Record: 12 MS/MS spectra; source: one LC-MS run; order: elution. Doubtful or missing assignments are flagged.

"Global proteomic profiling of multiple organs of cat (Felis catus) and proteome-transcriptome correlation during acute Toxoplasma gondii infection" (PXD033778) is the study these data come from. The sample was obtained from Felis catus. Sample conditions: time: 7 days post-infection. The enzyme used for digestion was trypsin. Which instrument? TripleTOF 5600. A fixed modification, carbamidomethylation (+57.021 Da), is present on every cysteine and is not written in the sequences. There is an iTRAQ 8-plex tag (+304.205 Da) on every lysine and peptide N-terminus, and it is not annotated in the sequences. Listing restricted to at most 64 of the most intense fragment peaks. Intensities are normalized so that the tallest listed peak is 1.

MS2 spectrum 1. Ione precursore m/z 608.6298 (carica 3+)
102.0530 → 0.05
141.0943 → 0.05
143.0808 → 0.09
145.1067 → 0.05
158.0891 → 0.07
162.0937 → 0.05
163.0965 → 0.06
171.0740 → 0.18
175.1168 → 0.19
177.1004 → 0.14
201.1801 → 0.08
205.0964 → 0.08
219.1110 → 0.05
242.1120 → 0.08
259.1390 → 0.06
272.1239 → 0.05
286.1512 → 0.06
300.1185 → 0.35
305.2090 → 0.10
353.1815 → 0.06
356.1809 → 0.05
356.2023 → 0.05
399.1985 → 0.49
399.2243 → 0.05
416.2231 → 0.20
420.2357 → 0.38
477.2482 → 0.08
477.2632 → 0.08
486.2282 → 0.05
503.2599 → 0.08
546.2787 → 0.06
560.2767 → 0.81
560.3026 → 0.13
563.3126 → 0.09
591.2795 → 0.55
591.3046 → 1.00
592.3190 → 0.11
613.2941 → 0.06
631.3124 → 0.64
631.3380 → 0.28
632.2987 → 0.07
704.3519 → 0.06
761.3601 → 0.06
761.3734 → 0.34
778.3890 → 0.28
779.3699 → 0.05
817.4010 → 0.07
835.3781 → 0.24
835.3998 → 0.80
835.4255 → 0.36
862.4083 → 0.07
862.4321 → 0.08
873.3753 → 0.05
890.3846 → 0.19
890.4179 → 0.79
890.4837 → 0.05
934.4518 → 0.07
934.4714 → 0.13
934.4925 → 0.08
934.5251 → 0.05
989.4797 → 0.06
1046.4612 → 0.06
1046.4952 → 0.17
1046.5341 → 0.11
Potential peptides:
- DSRDPSFGQNGSPR - 0.60
Neutral mass: 1822.868 Da
Marked peaks:
* 158.09 = y1-NH3
* 175.12 = y1
* 305.21 = tag ion
* 399.20 = y4-NH3
* 416.22 = y4
* 420.24 = b1
* 546.28 = b7-H2O 2+
* 761.37 = b4-NH3
* 778.39 = b4
* 862.41 = y8
* 1046.50 = y10

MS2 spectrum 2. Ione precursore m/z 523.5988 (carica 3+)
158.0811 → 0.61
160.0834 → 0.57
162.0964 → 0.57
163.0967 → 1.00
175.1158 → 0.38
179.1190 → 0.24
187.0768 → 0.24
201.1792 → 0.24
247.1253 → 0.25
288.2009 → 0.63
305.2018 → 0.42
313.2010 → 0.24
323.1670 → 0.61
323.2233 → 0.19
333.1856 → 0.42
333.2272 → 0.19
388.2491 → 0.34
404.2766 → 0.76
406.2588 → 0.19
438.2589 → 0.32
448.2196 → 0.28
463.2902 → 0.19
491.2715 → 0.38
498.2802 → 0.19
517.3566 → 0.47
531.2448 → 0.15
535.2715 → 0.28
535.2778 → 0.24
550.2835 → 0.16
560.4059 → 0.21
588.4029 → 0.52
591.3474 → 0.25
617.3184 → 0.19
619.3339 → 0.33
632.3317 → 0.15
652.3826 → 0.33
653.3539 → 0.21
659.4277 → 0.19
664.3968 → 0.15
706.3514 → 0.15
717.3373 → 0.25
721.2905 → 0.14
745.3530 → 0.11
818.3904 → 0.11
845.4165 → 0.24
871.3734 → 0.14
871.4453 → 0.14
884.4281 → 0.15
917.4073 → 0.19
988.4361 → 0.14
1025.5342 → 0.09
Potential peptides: no confident match
Neutral mass: 1567.775 Da

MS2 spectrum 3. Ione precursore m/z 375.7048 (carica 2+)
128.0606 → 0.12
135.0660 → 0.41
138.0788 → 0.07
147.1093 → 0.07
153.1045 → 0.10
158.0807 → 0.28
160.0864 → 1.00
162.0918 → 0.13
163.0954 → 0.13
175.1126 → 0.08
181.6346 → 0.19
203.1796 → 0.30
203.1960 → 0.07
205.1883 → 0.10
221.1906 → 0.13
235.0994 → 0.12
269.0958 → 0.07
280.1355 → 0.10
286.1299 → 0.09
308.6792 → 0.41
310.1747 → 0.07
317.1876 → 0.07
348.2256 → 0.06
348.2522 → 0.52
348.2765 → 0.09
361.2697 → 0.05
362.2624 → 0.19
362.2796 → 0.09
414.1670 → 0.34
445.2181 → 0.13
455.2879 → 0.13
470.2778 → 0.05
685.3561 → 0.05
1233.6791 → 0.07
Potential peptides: no peptide assigned
Neutral mass: 749.395 Da

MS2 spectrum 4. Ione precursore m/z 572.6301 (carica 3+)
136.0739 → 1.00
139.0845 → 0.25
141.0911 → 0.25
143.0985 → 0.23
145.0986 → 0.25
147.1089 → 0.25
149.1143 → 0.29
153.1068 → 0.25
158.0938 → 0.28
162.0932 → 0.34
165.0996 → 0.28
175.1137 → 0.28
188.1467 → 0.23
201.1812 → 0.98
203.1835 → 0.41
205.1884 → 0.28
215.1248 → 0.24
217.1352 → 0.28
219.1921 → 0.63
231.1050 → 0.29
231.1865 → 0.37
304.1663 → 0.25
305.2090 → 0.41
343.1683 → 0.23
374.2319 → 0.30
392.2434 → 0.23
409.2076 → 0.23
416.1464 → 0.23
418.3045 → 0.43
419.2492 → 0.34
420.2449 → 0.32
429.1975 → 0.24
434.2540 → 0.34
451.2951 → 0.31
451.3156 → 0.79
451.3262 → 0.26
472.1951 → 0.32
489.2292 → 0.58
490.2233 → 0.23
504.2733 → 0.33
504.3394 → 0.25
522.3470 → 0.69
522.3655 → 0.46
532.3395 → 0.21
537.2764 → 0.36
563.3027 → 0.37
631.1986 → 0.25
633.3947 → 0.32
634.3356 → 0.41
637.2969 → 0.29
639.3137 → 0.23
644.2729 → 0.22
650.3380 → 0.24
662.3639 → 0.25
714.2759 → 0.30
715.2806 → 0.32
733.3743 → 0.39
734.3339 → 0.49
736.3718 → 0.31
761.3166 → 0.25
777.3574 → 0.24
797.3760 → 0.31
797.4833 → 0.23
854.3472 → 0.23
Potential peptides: unknown
Neutral mass: 1714.868 Da

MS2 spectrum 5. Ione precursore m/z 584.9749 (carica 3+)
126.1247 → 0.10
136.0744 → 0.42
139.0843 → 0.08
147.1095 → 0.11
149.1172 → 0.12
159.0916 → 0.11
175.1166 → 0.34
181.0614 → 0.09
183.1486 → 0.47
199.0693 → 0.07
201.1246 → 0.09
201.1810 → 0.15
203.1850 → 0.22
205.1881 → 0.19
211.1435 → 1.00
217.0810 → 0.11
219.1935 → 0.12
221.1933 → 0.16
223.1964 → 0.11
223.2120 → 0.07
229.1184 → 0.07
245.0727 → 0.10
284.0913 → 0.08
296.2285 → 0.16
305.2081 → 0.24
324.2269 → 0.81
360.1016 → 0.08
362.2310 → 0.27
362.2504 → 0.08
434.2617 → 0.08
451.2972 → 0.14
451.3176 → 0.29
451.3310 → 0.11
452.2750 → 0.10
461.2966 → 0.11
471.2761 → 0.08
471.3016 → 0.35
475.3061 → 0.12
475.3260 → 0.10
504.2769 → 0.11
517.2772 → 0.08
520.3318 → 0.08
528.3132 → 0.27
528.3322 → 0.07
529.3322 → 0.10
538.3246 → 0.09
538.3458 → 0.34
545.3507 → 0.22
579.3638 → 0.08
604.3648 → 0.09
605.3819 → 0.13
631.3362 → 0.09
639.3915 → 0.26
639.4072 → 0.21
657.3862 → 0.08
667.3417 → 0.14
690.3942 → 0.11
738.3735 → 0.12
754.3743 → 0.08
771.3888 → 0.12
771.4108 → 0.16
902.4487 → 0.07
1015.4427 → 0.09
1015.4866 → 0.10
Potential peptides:
- SDSYEEVTSK - 0.25
- GNM[Oxidation]SSLGFTSK - 0.20
Different peptides fit this precursor.
Neutral mass: 1751.903 Da
Marked peaks, assuming the first:
* 136.07 = imm. Y
* 305.21 = tag ion
* 451.32 = y1
* 520.33 = y2-H2O
* 538.35 = y2
* 639.39 = y3
* 1015.44 = b6

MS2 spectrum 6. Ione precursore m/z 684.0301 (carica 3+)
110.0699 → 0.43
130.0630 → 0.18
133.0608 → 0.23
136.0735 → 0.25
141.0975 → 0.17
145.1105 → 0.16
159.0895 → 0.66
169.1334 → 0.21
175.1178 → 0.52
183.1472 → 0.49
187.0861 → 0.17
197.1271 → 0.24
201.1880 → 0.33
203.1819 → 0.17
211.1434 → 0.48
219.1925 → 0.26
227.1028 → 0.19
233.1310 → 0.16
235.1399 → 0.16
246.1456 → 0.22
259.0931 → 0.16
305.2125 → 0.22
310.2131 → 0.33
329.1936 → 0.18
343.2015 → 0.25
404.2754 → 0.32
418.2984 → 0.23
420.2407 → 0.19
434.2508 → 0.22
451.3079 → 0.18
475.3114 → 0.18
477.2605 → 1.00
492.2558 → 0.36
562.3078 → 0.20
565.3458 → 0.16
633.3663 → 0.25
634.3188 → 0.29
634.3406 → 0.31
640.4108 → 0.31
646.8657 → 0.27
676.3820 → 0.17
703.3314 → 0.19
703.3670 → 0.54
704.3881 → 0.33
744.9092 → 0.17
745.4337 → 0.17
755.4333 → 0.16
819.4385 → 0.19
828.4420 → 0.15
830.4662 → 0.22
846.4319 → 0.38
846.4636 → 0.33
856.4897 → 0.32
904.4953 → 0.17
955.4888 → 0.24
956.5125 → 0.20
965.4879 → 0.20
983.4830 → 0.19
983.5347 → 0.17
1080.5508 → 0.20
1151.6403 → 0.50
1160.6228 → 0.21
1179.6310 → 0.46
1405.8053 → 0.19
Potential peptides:
- EQAAWQEGLVPYQAR - 0.25
Neutral mass: 2049.068 Da
Marked peaks:
* 136.07 = imm. Y
* 159.09 = imm. W
* 175.12 = y1
* 305.21 = tag ion
* 434.25 = b1
* 562.31 = b2
* 634.34 = y5
* 704.39 = b4
* 1160.62 = y10

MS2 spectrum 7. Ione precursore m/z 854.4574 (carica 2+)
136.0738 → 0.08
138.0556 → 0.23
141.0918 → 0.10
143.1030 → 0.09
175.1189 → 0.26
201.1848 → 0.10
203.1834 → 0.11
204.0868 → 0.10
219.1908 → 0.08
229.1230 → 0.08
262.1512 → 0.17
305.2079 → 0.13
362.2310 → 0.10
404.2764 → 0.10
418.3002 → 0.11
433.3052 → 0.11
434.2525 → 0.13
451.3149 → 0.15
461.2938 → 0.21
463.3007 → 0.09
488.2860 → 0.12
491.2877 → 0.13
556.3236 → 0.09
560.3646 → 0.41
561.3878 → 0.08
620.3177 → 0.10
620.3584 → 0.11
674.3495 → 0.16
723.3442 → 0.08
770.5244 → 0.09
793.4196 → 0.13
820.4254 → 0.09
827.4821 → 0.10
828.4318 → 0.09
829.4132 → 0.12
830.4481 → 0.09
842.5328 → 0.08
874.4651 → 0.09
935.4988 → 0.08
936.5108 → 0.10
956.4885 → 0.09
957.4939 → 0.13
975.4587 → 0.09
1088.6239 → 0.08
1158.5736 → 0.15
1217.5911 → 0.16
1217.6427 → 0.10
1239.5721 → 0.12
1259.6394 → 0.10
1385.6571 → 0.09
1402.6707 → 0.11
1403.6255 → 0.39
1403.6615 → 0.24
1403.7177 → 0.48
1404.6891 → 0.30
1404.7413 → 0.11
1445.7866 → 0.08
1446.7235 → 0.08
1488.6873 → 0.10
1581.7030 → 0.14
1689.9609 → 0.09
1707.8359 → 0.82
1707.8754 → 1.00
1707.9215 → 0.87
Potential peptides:
- WELTAEGEEIAR - 0.65
Neutral mass: 1706.900 Da
Marked peaks:
* 175.12 = y1
* 463.30 = a1
* 488.29 = y4
* 491.29 = b1
* 674.35 = y6
* 975.46 = y9
* 1217.59 = y11
* 1707.88 = prec

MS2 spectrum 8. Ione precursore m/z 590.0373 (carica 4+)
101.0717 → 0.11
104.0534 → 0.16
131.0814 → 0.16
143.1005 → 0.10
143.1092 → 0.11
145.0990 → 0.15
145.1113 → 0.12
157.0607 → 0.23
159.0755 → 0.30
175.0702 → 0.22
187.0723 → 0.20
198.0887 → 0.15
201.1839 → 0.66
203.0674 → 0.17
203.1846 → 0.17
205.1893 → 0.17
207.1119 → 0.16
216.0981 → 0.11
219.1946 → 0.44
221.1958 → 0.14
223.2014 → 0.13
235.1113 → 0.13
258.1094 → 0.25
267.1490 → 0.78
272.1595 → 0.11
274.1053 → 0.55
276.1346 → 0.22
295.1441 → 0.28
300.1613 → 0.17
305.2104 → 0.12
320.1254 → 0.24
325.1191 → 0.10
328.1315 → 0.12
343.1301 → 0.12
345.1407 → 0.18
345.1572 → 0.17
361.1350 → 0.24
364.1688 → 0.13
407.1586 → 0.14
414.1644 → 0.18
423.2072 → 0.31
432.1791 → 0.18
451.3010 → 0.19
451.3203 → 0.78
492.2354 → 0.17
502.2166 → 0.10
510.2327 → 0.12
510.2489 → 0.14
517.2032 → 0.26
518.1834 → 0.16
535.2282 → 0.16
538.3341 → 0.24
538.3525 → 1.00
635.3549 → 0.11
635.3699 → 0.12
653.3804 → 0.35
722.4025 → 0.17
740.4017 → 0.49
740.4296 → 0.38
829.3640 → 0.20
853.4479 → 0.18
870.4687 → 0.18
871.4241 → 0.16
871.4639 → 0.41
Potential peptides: unknown
Neutral mass: 2356.120 Da

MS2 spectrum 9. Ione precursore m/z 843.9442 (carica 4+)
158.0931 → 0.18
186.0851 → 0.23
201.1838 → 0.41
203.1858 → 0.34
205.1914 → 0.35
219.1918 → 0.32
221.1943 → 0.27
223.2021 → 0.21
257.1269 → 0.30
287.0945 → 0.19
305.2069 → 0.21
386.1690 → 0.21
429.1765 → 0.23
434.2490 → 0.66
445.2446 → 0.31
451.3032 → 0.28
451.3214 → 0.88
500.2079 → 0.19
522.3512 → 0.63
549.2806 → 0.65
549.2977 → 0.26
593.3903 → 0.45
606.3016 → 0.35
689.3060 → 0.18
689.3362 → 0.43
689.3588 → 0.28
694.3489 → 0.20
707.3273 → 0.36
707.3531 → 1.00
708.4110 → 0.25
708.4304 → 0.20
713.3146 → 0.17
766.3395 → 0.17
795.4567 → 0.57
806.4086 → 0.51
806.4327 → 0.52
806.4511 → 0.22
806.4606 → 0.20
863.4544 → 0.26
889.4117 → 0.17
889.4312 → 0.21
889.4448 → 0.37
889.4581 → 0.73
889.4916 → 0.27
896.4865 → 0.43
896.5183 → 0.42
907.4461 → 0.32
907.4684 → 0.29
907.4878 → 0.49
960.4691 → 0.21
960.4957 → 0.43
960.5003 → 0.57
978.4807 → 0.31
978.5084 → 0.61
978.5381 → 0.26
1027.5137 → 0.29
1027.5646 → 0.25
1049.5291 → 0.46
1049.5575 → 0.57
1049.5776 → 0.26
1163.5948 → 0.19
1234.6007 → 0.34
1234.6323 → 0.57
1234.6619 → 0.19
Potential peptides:
- LMATEGAADSLGEEWKENFSM[Oxidation]K - 0.25
- EKMM[Oxidation]AEIYANGPISCGIMATEK - 0.10
Different peptides fit this precursor.
Neutral mass: 3371.748 Da
Marked peaks, assuming the first:
* 451.32 = y1
* 889.49 = b6-H2O
* 907.49 = b6
* 960.50 = b7-H2O
* 978.51 = b7
* 1049.56 = b8

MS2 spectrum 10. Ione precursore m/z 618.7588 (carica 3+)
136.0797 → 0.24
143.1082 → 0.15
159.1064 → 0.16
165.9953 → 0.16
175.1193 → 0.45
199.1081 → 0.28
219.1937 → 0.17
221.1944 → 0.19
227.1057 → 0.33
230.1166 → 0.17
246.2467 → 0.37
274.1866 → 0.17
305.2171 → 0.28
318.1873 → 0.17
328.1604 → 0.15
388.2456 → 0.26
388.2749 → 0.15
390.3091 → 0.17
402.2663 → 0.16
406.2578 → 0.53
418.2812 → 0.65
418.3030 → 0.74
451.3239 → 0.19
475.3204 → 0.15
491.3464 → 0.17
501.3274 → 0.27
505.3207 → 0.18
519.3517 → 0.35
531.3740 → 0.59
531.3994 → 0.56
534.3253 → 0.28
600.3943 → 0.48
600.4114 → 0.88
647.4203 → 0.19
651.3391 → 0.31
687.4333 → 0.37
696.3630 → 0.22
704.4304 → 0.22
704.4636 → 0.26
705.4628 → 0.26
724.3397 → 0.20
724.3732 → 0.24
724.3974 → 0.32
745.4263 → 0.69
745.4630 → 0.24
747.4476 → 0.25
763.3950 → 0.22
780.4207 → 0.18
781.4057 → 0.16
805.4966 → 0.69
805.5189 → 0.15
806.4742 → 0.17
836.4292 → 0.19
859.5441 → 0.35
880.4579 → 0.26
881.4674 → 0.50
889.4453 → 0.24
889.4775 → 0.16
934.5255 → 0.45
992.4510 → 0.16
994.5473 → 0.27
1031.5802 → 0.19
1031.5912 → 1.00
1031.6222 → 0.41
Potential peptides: unidentified
Neutral mass: 1853.255 Da

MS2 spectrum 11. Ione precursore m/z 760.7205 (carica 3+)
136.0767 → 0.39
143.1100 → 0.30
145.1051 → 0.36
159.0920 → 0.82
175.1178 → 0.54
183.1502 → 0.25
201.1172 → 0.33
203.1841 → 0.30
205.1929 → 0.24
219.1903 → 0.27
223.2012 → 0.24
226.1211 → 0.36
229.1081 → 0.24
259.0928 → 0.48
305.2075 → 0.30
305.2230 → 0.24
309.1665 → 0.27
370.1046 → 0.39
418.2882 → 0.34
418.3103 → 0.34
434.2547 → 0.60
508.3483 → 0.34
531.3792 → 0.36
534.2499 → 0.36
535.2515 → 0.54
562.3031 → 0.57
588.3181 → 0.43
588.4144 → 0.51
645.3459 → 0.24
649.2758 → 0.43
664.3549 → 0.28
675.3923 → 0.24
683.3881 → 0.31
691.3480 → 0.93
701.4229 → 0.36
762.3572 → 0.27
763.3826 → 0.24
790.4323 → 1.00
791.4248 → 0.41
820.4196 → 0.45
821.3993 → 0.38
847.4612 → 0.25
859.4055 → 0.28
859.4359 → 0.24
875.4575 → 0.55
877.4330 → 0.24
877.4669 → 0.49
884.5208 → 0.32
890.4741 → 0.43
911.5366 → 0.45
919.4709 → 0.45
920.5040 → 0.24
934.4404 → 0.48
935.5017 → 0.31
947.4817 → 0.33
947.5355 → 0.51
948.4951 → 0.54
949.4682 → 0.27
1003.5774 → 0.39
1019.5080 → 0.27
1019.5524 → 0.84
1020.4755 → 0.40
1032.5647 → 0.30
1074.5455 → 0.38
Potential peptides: no reliable match
Neutral mass: 2279.140 Da

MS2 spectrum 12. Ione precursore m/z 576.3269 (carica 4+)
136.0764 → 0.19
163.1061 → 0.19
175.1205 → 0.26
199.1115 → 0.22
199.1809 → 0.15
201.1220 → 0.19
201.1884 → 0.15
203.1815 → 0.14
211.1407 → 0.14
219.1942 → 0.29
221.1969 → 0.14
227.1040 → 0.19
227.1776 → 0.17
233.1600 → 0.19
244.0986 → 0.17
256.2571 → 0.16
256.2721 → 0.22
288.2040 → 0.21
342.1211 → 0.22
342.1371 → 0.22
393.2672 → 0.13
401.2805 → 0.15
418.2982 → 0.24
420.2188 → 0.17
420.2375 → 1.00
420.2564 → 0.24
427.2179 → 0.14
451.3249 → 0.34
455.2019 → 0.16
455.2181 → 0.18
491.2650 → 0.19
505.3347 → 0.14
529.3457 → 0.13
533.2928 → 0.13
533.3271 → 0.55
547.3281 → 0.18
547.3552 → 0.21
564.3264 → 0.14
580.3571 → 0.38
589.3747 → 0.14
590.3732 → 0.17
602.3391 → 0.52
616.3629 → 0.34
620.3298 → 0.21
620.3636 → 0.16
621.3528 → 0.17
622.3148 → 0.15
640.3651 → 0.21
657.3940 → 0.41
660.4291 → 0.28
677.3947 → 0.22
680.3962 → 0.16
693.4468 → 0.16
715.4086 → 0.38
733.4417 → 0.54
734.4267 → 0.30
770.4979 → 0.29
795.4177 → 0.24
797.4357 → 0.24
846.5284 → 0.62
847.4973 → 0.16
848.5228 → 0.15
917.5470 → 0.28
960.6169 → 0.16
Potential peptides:
- LEILTNLANEANISTLLR - 0.15
- ERAKHSGDYFTLLR selected as M+1 - 0.10
Different peptides fit this precursor.
Neutral mass: 2301.278 Da
Marked peaks, assuming the first:
* 175.12 = y1
* 288.20 = y2
* 418.30 = b1
* 589.37 = y5
* 660.43 = b3